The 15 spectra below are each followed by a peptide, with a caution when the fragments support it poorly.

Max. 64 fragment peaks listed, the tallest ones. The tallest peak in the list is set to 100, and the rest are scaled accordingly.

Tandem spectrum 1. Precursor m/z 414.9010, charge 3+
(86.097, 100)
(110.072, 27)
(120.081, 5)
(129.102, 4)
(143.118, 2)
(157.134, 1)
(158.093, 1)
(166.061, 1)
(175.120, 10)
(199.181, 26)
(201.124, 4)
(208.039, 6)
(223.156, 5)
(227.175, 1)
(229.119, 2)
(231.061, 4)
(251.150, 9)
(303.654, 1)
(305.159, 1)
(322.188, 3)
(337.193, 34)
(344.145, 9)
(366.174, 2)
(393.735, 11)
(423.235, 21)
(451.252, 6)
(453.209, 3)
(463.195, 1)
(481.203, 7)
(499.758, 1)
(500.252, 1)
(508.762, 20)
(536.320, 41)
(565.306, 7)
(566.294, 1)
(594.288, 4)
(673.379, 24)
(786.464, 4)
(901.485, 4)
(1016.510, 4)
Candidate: LIDDLHITFR, probability 99%
Formula: C57H91N15O16
Calculated monoisotopic mass: 1241.6768 Da
Bonds covered: 9 of 9
Assigned peaks: 86.10 [L/I immonium] | 536.32 [y4] | 337.19 [y5^2+] | 110.07 [H immonium] | 199.18 [a2] | 673.38 [y5] | 423.24 [y3] | 508.76 [y8^2+] | 393.74 [y6^2+] | 175.12 [y1] | 251.15 [int LH] | 344.15 [int IDD] | 565.31 [y9^2+] | 481.20 [int DDLH] | 451.25 [y7^2+] | 223.16 [int LH-28] | 120.08 [F immonium] | 1016.51 [y8] | 786.46 [y6] | 231.06 [int DD] | 901.49 [y7] | 201.12 [int ID-28] | 322.19 [y2] | 229.12 [int ID] | 500.25 [y8-17^2+] | 305.16 [y2-17] | 227.18 [b2] | 499.76 [y8-18^2+] | 158.09 [y1-17]

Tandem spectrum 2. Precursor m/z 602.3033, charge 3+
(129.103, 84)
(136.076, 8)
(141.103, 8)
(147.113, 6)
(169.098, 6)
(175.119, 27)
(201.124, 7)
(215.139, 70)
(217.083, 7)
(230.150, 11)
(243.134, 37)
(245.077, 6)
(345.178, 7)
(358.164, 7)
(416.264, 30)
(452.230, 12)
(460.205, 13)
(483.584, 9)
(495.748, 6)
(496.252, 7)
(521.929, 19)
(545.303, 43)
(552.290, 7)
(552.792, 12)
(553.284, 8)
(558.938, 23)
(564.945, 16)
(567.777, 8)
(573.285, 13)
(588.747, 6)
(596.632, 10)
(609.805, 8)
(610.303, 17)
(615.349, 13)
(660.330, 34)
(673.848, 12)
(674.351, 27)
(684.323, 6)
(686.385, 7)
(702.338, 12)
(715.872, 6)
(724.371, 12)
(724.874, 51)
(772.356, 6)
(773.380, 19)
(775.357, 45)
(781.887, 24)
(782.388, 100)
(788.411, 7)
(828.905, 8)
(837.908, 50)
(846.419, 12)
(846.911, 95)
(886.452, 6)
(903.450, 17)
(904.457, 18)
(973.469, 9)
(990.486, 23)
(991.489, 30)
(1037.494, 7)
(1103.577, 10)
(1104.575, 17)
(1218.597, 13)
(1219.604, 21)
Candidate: IEDTKDLSKDDEGALR, probability 99%
Formula: C74H125N21O31
Calculated monoisotopic mass: 1803.8850 Da
Bonds covered: 13 of 15
Assigned peaks: 215.14 [a2] | 837.91 [y15-17^2+] | 775.36 [y7] | 545.30 [y5] | 243.13 [b2] | 660.33 [y6] | 416.26 [y4] | 175.12 [y1] | 781.89 [y14^2+] | 990.49 [y9] | 773.38 [y14-17^2+] | 904.46 [y8 isotope] | 903.45 [y8] | 460.21 [int DTKD] | 1218.60 [y11] | 573.29 [b10^2+] | 673.85 [y12^2+] | 846.42 [y15^2+] | 452.23 [y8^2+] | 702.34 [b6] | 724.37 [y13^2+] | 230.15 [int TK] | 596.63 [parent-17^3+] | 1103.58 [y10] | 973.47 [y9-17] | 609.81 [y11^2+] | 496.25 [y9^2+ isotope] | 345.18 [int DTK] | 358.16 [b3] | 201.12 [int LS] | 552.29 [y10^2+] | 217.08 [int DT] | 684.32 [b6-18] | 715.87 [y13-17^2+] | 495.75 [y9^2+] | 245.08 [int ED]

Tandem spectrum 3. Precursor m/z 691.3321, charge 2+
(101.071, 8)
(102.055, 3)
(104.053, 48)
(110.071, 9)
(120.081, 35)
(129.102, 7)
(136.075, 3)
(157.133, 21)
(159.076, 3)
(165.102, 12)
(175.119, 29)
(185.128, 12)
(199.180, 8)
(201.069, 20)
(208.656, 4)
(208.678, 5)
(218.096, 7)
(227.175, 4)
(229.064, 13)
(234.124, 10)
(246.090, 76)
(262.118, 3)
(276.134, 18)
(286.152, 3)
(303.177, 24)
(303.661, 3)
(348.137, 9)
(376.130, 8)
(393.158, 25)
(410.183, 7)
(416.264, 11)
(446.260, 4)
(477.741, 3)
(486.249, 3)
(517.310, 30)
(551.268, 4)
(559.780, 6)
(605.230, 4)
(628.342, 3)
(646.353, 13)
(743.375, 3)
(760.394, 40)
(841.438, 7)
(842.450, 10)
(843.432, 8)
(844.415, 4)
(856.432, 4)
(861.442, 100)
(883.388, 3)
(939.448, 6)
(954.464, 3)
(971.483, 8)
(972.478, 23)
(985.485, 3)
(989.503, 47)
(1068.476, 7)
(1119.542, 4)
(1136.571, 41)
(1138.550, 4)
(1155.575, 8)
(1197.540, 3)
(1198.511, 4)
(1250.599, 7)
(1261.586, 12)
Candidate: MNFQTNETIQR, probability 99%
Formula: C57H92N18O20S
Calculated monoisotopic mass: 1380.6456 Da
Bonds covered: 10 of 10
Assigned peaks: 861.44 [y7] | 246.09 [b2] | 104.05 [M immonium] | 989.50 [y8] | 1136.57 [y9] | 760.39 [y6] | 120.08 [F immonium] | 517.31 [y4] | 175.12 [y1] | 393.16 [b3] | 303.18 [y2] | 972.48 [y8-17] | 276.13 [int FQ] | 229.06 [b2-17] | 646.35 [y5] | 416.26 [y3] | 234.12 [int NF-28] | 101.07 [Q immonium] | 971.48 [y8-18] | 843.43 [y7-18] | 376.13 [b3-17] | 1250.60 [y10] | 218.10 [a2] | 559.78 [y9-18^2+] | 844.42 [y7-17] | 1119.54 [y9-17] | 743.38 [y6-17] | 286.15 [y2-17] | 262.12 [int NF] | 486.25 [y8-18^2+] | 102.06 [E immonium] | 628.34 [y5-18]

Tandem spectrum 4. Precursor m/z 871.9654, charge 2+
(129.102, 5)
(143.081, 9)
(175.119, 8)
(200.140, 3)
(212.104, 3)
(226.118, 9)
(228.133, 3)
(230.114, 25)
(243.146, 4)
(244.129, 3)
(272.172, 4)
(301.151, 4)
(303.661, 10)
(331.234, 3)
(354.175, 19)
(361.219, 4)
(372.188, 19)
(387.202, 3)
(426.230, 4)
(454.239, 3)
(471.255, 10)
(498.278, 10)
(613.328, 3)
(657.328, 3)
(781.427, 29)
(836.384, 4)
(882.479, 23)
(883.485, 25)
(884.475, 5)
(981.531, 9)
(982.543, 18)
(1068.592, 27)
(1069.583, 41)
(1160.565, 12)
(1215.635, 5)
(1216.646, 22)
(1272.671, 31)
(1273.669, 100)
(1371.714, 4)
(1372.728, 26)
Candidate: AATQVGFSVTPSVHSVR, probability 99%
Formula: C76H123N23O24
Calculated monoisotopic mass: 1741.9111 Da
Bonds covered: 10 of 16
Assigned peaks: 1272.67 [y12] | 781.43 [y7] | 883.49 [y8 isotope] | 882.48 [y8] | 372.19 [b4] | 354.18 [b4-18] | 498.28 [y4] | 471.26 [b5] | 143.08 [b2] | 226.12 [b3-18] | 175.12 [y1] | 1215.64 [y11] | 361.22 [y3] | 301.15 [int ATQ] | 244.13 [b3] | 657.33 [b7-18]

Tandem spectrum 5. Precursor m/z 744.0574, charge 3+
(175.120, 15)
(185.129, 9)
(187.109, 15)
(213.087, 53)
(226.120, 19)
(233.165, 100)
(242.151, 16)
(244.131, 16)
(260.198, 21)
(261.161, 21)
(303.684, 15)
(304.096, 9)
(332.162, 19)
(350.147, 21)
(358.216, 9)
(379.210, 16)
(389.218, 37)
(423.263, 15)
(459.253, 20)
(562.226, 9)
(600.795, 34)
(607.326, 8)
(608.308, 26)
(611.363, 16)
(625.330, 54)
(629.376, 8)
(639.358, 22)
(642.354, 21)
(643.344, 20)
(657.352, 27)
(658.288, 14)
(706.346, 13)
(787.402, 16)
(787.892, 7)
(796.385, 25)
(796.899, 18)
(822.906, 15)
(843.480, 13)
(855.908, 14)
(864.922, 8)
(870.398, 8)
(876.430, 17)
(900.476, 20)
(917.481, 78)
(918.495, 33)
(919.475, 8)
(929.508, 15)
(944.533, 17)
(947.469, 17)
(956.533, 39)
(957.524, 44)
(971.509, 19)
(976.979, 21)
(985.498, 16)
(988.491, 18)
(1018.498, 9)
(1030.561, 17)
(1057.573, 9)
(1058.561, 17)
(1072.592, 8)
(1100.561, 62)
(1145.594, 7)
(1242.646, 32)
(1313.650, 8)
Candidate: FIQLHPDHPDIPYAYYLK, probability 90%
Formula: C109H152N24O27
Calculated monoisotopic mass: 2229.1259 Da
Bonds covered: 12 of 17
Assigned peaks: 233.17 [a2] | 917.48 [y7] | 213.09 [int PD] | 389.22 [b3] | 600.80 [b10^2+] | 1242.65 [y10] | 657.35 [y5] | 796.39 [y13^2+] | 639.36 [b5] | 261.16 [b2] | 350.15 [int HPD] | 260.20 [y2] | 976.98 [b16-18^2+] | 332.16 [int PYA] | 988.49 [b8] | 1030.56 [y8] | 611.36 [a5] | 242.15 [int IQ] | 787.40 [b13^2+] | 379.21 [int QLH] | 985.50 [y16^2+] | 423.26 [y3] | 822.91 [b14^2+] | 658.29 [int PYAYY] | 855.91 [y14-18^2+] | 562.23 [int PDHPD] | 864.92 [y14^2+] | 1313.65 [b11] | 1145.59 [y9] | 787.89 [y13-17^2+]

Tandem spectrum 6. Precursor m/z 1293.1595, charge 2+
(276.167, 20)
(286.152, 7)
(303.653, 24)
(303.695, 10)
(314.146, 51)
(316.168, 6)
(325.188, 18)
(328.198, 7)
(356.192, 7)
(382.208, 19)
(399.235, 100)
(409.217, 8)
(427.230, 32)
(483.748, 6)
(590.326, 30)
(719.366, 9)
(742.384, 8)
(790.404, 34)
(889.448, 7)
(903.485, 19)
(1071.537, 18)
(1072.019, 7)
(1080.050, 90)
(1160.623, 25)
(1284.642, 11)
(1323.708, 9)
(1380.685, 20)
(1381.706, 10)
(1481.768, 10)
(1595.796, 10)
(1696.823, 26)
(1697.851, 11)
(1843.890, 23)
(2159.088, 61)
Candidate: AGGAGIPAFFTNTGYGTVIAEGKETR, probability 99%
Formula: C115H177N31O37
Calculated monoisotopic mass: 2584.2922 Da
Bonds covered: 14 of 25
Assigned peaks: 399.24 [a6] | 1080.05 [y20^2+] | 2159.09 [y20] | 314.15 [b5] | 790.40 [y7] | 427.23 [b6] | 590.33 [y5] | 1696.82 [y16] | 1160.62 [y11] | 1843.89 [y17] | 1380.69 [y13] | 276.17 [y2] | 903.49 [y8] | 1071.54 [y20-17^2+] | 1284.64 [parent-17^2+] | 1595.80 [y15] | 1481.77 [y14] | 719.37 [y6] | 1323.71 [y12] | 409.22 [b6-18] | 742.38 [b9] | 286.15 [a5] | 889.45 [b10]

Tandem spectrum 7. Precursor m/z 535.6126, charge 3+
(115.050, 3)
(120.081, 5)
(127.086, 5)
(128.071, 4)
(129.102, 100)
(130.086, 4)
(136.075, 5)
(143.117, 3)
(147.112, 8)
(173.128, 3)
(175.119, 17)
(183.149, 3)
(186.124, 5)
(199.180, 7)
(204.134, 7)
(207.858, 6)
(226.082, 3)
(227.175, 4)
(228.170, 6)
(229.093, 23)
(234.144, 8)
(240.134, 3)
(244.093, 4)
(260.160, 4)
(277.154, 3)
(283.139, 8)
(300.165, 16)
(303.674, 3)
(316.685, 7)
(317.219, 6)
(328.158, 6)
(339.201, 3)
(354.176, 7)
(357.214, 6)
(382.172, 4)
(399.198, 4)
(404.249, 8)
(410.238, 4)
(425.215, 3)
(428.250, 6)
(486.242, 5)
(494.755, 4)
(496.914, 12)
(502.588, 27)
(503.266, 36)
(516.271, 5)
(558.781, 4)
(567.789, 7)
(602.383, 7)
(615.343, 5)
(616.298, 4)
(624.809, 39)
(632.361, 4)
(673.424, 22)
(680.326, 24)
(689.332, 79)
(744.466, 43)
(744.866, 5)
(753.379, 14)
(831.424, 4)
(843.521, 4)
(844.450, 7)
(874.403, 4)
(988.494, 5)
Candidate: VKENEPFEVAMRR, probability 99%
Formula: C69H113N21O21S
Calculated monoisotopic mass: 1603.8141 Da
Bonds covered: 7 of 12
Assigned peaks: 689.33 [y11^2+] | 624.81 [y10^2+] | 503.27 [y8^2+] | 502.59 [y12^3+] | 680.33 [b6-17] | 175.12 [y1] | 753.38 [y12^2+] | 316.69 [y5^2+] | 567.79 [y9^2+] | 228.17 [b2] | 357.21 [b3] | 615.34 [y5-17] | 744.87 [y12-17^2+] | 120.08 [F immonium] | 516.27 [y4-17] | 988.49 [y8-17] | 494.76 [y8-17^2+] | 632.36 [y5] | 616.30 [y10-17^2+] | 558.78 [y9-18^2+] | 339.20 [b3-18]
Likely interfering peptide: GGNVAAATLIGK (2+), giving 115.05 [b2] | 147.11 [y1] | 204.13 [y2] | 229.09 [b3] | 317.22 [y3] | 328.16 [b4] | 399.20 [b5] | 602.38 [y6] | 673.42 [y7]

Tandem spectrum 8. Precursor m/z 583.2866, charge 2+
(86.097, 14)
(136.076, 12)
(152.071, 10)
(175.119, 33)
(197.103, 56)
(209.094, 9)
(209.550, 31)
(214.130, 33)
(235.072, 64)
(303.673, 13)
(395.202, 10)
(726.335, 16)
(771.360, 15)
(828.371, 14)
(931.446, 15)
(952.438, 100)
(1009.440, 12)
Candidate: GRPETTEGYR, probability 99%
Formula: C48H76N16O18
Calculated monoisotopic mass: 1164.5523 Da
Bonds covered: 5 of 9
Assigned peaks: 952.44 [y8] | 197.10 [b2-17] | 214.13 [b2] | 175.12 [y1] | 726.34 [y6] | 771.36 [b7] | 828.37 [b8] | 136.08 [Y immonium] | 395.20 [y3]

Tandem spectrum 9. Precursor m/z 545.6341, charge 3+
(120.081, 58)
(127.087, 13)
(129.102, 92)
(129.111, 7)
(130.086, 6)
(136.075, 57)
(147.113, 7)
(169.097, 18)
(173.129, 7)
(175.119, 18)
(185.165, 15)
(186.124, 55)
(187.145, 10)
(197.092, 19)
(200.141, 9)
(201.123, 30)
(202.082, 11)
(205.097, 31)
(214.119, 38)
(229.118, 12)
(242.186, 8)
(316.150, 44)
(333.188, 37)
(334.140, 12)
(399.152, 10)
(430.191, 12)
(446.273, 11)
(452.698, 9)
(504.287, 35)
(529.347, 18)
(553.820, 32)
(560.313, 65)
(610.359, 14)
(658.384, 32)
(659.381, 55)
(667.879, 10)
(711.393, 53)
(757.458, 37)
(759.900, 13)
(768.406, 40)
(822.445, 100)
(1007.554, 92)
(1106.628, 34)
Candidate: VNSDLVGKYVNIASR, probability 99%
Formula: C71H119N21O23
Calculated monoisotopic mass: 1633.8788 Da
Bonds covered: 12 of 14
Assigned peaks: 822.45 [y7] | 1007.55 [y9] | 560.31 [y5] | 136.08 [Y immonium] | 186.12 [a2] | 659.38 [y6] | 711.39 [y13^2+] | 316.15 [int SDL] | 768.41 [y14^2+] | 214.12 [b2] | 333.19 [y3] | 504.29 [y9^2+] | 1106.63 [y10] | 553.82 [y10^2+] | 201.12 [int DL-28] | 197.09 [b2-17] | 175.12 [y1] | 610.36 [y11^2+] | 759.90 [y14-17^2+] | 430.19 [int NSDL] | 229.12 [int DL] | 446.27 [y4] | 202.08 [int NS] | 667.88 [y12^2+] | 399.15 [b4-17]

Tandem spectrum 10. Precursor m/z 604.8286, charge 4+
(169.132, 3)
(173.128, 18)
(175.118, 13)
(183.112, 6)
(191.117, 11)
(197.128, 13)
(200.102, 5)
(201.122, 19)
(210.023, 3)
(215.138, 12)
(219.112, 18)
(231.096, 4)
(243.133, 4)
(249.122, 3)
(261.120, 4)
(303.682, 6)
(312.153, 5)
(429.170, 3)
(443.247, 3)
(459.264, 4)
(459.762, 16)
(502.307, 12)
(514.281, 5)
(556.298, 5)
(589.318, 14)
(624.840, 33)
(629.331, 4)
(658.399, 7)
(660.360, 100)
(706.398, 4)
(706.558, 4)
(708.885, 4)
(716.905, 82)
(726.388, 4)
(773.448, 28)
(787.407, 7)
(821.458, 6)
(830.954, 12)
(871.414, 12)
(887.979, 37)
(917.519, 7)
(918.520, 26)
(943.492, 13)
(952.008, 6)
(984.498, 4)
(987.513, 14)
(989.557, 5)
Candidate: VTELAQNDLLAAYQLRDKQAR, probability 99%
Formula: C104H174N32O34
Calculated monoisotopic mass: 2415.2870 Da
Bonds covered: 13 of 20
Assigned peaks: 660.36 [y11^2+] | 716.91 [y12^2+] | 887.98 [y15^2+] | 624.84 [y10^2+] | 773.45 [y6] | 201.12 [b2] | 173.13 [a2] | 589.32 [y9^2+] | 987.51 [y17^2+] | 943.49 [y16-17^2+] | 175.12 [y1] | 502.31 [y4] | 830.95 [y14^2+] | 871.41 [b8] | 215.14 [int EL-28] | 183.11 [b2-18] | 952.01 [y16^2+] | 514.28 [b5] | 312.15 [b3-18] | 200.10 [int AQ] | 231.10 [int TE] | 243.13 [int EL] | 984.50 [b9] | 429.17 [int AQND] | 443.25 [b4]

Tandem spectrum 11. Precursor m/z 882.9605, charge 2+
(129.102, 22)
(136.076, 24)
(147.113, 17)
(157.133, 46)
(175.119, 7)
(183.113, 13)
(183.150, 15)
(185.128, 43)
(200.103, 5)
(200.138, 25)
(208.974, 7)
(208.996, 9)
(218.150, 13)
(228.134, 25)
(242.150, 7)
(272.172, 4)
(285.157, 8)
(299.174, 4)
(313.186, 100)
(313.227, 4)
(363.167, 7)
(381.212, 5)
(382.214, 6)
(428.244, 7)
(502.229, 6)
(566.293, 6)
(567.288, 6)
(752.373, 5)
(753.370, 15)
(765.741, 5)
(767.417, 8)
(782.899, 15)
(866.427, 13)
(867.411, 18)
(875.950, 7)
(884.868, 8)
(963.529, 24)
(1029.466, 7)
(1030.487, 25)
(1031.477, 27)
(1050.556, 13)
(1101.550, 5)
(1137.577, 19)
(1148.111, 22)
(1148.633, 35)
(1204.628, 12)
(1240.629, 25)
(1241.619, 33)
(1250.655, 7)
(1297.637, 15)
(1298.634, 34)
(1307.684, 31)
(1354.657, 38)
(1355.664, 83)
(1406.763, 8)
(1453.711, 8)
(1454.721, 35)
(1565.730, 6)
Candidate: AIQVGGPIYNWNAYAK, probability 99%
Formula: C83H121N21O22
Calculated monoisotopic mass: 1763.8995 Da
Bonds covered: 7 of 15
Assigned peaks: 313.19 [b3] | 157.13 [a2] | 185.13 [b2] | 200.14 [y2-18] | 136.08 [Y immonium] | 129.10 [y1-18] | 147.11 [y1] | 218.15 [y2] | 285.16 [int QVG] | 566.29 [y5] | 381.21 [y3] | 752.37 [y6]

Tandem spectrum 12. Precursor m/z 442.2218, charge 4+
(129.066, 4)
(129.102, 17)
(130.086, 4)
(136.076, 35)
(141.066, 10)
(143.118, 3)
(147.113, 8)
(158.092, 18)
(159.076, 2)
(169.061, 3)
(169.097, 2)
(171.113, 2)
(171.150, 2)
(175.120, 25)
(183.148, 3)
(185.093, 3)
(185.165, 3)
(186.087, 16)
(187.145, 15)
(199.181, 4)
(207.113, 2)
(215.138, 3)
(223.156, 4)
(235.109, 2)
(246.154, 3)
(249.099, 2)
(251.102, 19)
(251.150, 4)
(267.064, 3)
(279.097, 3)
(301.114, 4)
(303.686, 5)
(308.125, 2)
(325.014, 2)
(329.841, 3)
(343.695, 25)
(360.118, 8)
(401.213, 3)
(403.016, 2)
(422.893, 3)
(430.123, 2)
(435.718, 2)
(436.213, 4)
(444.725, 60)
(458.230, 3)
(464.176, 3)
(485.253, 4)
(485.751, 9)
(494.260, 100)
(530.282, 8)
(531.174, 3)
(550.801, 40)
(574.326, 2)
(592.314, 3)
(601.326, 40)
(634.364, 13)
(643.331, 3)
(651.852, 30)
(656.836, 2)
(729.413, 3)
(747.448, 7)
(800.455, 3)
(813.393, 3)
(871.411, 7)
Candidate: NADYTTIVSDRHFAR, probability 99%
Formula: C76H116N24O25
Calculated monoisotopic mass: 1764.8543 Da
Bonds covered: 12 of 14
Assigned peaks: 494.26 [y8^2+] | 444.73 [y7^2+] | 601.33 [y10^2+] | 550.80 [y9^2+] | 136.08 [Y immonium] | 651.85 [y11^2+] | 175.12 [y1] | 343.70 [y5^2+] | 251.10 [int DY-28] | 158.09 [a2] | 186.09 [b2] | 187.15 [int TI-28] | 485.75 [y8-17^2+] | 530.28 [y4] | 871.41 [y7-17] | 436.21 [y7-17^2+] | 485.25 [y8-18^2+] | 301.11 [b3] | 279.10 [int DY] | 329.84 [y8^3+] | 592.31 [y10-18^2+] | 169.06 [b2-17] | 246.15 [y2] | 215.14 [int TI] | 643.33 [y11-17^2+] | 464.18 [b4] | 401.21 [y6^2+] | 435.72 [y7-18^2+]

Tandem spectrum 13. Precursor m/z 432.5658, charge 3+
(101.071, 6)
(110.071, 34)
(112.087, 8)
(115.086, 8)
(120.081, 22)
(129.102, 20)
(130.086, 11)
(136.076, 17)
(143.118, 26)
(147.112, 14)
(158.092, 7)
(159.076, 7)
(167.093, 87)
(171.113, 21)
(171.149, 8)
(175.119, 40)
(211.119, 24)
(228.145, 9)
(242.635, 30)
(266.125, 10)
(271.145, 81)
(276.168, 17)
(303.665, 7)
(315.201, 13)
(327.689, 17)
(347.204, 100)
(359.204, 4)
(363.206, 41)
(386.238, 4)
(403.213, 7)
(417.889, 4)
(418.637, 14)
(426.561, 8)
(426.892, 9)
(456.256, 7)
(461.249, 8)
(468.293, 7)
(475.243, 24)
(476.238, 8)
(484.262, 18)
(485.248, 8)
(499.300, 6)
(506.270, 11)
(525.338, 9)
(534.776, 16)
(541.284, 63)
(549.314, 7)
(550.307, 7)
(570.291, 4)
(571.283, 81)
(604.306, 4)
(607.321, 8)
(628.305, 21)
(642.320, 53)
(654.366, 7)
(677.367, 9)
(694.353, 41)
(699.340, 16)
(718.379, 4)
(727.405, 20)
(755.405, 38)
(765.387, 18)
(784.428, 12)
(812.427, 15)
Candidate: AAQASGAVVHGATR, probability 65%; alternatively AAQASGAVVGHATR, probability 25%
Assigned peaks, taking the likeliest candidate: 347.20 [y3] | 541.28 [y5] | 175.12 [y1] | 755.41 [b9] | 110.07 [H immonium] | 475.24 [b11^2+] | 727.41 [a9] | 276.17 [y2] | 266.13 [int HGA] | 426.89 [parent-17^3+] | 115.09 [a2] | 112.09 [R-17 immonium] | 426.56 [parent-18^3+] | 158.09 [y1-17] | 101.07 [Q immonium]
Likely interfering peptide: VASTFSPR (2+), giving 171.11 [b2] | 359.20 [y3] | 506.27 [y4] | 607.32 [y5] | 694.35 [y6] | 765.39 [y7]

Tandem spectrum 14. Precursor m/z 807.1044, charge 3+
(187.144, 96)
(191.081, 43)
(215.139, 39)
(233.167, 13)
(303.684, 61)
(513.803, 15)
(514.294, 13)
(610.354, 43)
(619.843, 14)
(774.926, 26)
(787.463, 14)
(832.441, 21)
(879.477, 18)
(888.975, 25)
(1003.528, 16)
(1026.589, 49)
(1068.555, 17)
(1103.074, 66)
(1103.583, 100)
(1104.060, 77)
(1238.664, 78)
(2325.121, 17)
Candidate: TIAEDILDTLDRIAPHAAALGSR, probability 90%
Formula: C104H175N31O35
Calculated monoisotopic mass: 2418.2867 Da
Bonds covered: 6 of 22
Assigned peaks: 1103.58 [y21^2+ isotope] | 187.14 [a2] | 1103.07 [y21^2+] | 610.35 [y12^2+] | 215.14 [b2] | 774.93 [y15^2+] | 888.98 [y17^2+] | 832.44 [y16^2+] | 879.48 [y9]

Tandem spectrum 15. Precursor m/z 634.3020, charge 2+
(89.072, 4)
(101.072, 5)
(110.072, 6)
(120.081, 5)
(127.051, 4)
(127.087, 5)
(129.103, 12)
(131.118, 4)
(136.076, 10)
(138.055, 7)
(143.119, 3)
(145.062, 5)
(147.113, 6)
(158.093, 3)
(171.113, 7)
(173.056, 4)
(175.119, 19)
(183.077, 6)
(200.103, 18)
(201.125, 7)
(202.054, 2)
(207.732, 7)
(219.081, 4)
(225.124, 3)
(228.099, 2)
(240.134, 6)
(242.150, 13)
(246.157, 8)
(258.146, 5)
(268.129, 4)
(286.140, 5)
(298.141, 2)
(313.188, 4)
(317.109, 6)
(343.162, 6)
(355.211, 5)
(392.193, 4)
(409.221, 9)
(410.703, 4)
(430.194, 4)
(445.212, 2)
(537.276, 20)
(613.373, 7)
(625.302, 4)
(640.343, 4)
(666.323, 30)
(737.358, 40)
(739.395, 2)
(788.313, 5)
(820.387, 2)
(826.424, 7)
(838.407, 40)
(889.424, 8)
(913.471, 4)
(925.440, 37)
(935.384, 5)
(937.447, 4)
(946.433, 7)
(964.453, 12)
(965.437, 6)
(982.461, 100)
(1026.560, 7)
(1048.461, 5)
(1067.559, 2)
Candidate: GDIGSTAEQYAR, probability 99%
Formula: C52H82N16O21
Calculated monoisotopic mass: 1266.5840 Da
Bonds covered: 10 of 11
Assigned peaks: 982.46 [y9] | 737.36 [y6] | 838.41 [y7] | 925.44 [y8] | 666.32 [y5] | 537.28 [y4] | 175.12 [y1] | 964.45 [y9-18] | 136.08 [Y immonium] | 409.22 [y3] | 246.16 [y2] | 171.11 [int IG] | 343.16 [b4] | 965.44 [y9-17] | 286.14 [b3] | 258.15 [a3] | 101.07 [Q immonium] | 145.06 [a2] | 173.06 [b2] | 625.30 [parent-18^2+] | 410.70 [y7-18^2+] | 392.19 [y3-17] | 430.19 [b5] | 268.13 [b3-18] | 158.09 [y1-17] | 143.12 [int IG-28]

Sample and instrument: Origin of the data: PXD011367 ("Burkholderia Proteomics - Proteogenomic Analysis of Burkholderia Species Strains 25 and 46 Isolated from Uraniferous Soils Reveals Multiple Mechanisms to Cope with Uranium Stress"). The origin of the sample is Burkholderia sp. H5.7(2011). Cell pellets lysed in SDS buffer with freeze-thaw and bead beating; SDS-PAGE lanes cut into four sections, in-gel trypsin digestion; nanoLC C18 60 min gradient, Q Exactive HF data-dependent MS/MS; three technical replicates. Sample details: strain: SRS-46; genome: SAMN08567954; material: cells; treatment: uranyl nitrate; dose: 1000 µM uranium; time: 1 day; medium: 4 M medium with 0.04% yeast extract. Digestion: trypsin.